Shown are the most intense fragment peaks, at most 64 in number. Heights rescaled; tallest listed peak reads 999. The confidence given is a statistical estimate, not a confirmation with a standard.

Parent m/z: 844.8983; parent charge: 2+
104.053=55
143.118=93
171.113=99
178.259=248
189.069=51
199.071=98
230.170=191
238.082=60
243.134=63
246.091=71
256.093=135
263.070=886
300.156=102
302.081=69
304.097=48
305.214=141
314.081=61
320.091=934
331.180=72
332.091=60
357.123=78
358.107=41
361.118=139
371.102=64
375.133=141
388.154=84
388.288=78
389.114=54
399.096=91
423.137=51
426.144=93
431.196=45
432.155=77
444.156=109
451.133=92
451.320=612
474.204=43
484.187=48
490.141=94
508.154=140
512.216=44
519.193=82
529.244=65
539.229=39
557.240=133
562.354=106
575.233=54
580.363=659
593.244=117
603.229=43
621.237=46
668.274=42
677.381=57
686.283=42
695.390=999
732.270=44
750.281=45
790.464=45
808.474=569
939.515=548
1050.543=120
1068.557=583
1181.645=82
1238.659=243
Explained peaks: 451.320 y1 +K[TMTpro]; 580.363 y2 +E; 695.390 y3 +D; 808.474 y4 +I; 939.515 y5 +M; 1068.557 y6 +E; 1181.645 y7 +I; 1238.659 y8 +G; 263.070 b2 +M[Oxidation]D; 320.091 b3 +G; 451.133 b4 +M; 508.154 b5 +G; 621.237 b6 +I; 750.281 b7 +E; 562.354 y2-H2O; 677.381 y3-H2O; 790.464 y4-H2O; 1050.543 y6-H2O; 199.071 b2-CH4SO; 256.093 b3-CH4SO; 302.081 b3-H2O; 444.156 b5-CH4SO; 490.141 b5-H2O; 557.240 b6-CH4SO; 603.229 b6-H2O; 686.283 b7-CH4SO; 732.270 b7-H2O; 423.137 a4; 593.244 a6; 143.118 GI-CO internal; 171.113 GI internal; 189.069 GM internal; 243.134 IE internal; 246.091 GMG internal; 300.156 GIE internal; 304.097 DGM internal; 361.118 DGMG internal; 431.196 MGIE internal; 104.053 imm(M); 305.214 tag ion
ID: M[Oxidation]DGMGIEMIDEK[TMTpro], very strong
Chemical formula: C63[13C]7H118N14[15N]2O25S3
Calculated mass: 1687.7792 Da
Precursor error: +1.7 ppm
Cleavages seen: 10 of 11
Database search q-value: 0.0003
Organism: Mus musculus
Precursor neutral mass: 1687.782 Da
Residues whose order the peaks leave open: M1-D2

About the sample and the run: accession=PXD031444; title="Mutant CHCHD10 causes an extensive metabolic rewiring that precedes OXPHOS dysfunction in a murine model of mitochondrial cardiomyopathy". Biological source: Mus musculus. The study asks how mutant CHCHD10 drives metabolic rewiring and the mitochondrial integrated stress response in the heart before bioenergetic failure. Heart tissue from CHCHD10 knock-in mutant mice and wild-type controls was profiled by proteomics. Experimental condition: material: heart. Protein digestion was performed with trypsin. Recorded with HCD fragmentation (instrument: Orbitrap Fusion Lumos).